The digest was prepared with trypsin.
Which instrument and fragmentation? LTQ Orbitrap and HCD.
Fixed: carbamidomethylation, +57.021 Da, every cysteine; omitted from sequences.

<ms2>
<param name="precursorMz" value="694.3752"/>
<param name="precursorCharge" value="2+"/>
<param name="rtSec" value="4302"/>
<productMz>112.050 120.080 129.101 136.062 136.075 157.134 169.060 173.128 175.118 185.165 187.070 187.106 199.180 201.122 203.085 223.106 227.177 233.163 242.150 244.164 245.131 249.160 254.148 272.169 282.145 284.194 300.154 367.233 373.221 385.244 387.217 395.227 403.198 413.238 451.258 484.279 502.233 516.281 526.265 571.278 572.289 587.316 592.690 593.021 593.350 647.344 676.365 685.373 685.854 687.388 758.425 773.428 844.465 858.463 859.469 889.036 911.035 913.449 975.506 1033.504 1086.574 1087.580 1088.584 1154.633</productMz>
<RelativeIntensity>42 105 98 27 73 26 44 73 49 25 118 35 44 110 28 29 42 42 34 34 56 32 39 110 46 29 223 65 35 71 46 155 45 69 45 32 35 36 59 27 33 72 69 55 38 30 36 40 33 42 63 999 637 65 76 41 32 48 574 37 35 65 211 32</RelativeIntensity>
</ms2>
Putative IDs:
#1 EGLLMAPAYAVPR - 99%
Modifications: none
Elemental formula: C63H102N16O17S
Precursor error: +2.1 ppm
Share of listed intensity explained: 66%
Bond coverage: 8 of 12
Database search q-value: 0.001
Order not fixed by the main ion series: E1-G2, A8-V11
Interpreted peaks:
  136.075 immonium Y
  169.060 b2-H2O+
  175.118 y1+
  187.070 b2+
  203.085 int(MA)
  245.131 int(LM)
  272.169 y2+
  282.145 b3-H2O+
  284.194 int(GLL)
  300.154 b3+
  385.244 a4+
  387.217 y7++
  395.227 b4-H2O+
  403.198 int(APAY)
  413.238 b4+
  526.265 b5-H2O+
  676.365 y6+
  685.373 precursor-H2O++
  685.854 precursor-NH3++
  773.428 y7+
  844.465 y8+
  975.506 y9+
  1088.584 y10+